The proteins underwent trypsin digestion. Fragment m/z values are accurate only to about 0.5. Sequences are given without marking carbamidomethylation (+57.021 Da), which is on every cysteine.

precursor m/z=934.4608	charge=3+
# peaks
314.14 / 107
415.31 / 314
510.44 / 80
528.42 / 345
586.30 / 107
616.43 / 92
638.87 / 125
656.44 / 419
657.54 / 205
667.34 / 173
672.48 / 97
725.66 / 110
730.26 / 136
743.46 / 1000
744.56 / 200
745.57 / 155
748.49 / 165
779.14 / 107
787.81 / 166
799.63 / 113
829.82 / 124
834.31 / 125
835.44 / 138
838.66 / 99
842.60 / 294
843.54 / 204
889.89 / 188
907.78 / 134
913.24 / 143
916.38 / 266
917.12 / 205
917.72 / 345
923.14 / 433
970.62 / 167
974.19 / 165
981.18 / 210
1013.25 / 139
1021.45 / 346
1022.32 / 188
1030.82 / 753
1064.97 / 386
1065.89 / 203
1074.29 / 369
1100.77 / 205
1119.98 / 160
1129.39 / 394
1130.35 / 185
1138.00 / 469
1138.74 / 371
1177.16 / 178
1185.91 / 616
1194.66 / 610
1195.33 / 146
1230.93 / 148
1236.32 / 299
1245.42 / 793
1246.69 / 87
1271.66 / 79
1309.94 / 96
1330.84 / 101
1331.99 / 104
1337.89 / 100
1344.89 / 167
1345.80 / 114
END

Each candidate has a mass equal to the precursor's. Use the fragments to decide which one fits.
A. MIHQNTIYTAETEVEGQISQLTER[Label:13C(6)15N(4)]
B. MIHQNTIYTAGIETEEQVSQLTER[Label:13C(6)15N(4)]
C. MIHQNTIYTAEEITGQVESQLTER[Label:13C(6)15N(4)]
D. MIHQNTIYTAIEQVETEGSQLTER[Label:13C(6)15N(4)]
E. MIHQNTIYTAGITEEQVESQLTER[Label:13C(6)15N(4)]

MIHQNTIYTAGIETEEQVSQLTER[Label:13C(6)15N(4)], option B. b and y ions with a match: 10 for A, 16 for B, 10 for C, 10 for D and 14 for E.

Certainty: 99%
Ion assignments: 314.14 -> y2+ | 415.31 -> y3+ | 510.44 -> b4+ or y4-H2O+ | 528.42 -> y4+ | 656.44 -> y5+ | 657.54 -> y5+ isotope | 672.48 -> b12++ | 730.26 -> y12++ | 743.46 -> y6+ | 744.56 -> y6+ isotope | 787.81 -> b14++ | 842.60 -> y7+ | 843.54 -> y7+ isotope | 916.38 -> b16++ | 970.62 -> y8+ | 1138.00 -> b20++